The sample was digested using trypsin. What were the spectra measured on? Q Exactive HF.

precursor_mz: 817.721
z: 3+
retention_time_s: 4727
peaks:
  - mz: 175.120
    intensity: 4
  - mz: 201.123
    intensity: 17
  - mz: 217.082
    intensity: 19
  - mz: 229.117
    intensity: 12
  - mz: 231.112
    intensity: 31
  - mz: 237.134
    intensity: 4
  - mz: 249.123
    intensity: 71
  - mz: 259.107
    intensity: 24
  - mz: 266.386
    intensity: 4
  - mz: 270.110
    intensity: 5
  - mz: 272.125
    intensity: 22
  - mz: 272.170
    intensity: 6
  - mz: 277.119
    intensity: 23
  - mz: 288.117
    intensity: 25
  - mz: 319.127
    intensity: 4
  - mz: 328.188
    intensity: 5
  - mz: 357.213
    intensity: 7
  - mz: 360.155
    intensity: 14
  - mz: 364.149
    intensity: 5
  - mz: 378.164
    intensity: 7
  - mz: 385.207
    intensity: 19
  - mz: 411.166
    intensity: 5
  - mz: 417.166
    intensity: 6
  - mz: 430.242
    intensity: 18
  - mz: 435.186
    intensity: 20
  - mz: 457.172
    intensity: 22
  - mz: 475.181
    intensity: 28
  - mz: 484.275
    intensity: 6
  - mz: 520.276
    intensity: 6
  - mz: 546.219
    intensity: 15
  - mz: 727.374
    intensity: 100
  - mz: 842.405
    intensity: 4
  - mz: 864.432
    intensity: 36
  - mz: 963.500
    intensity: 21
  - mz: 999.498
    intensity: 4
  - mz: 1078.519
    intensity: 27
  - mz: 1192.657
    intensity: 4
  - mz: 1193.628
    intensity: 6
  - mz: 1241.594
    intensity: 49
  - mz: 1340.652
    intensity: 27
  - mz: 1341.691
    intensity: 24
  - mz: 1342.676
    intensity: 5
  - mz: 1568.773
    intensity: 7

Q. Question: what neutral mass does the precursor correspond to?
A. Neutral mass = 3 × (m/z − 1.00728) = 2450.141 Da.

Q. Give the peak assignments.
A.
175.12 → y1
201.12 → internal DI-CO
217.08 → internal TD
229.12 → internal DI
237.13 → internal VH
249.12 → a2
259.11 → b2-H2O
270.11 → internal TDA-H2O
272.13 → internal GVD
272.17 → y2
277.12 → b2
288.12 → internal TDA
328.19 → internal VDI
360.16 → b3-H2O
364.15 → internal FTD
378.16 → b3
385.21 → internal GVDI
430.24 → y4
435.19 → internal FTDA
475.18 → b4-H2O
546.22 → b5-H2O
727.37 → y7
864.43 → y8
963.50 → y9
1078.52 → y10
1241.59 → y11
1340.65 → y12
1568.77 → y14

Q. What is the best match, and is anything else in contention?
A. EFTDAYGVDIVYDVHPAEGTPR
ID confidence: 0.99

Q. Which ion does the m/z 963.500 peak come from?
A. Peak at m/z 963.500, assigned y9: the last 9 residues (VHPAEGTPR), charge 1+.

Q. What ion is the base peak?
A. What appears at m/z 727.374 is y7, namely the last 7 residues (PAEGTPR), charge 1+.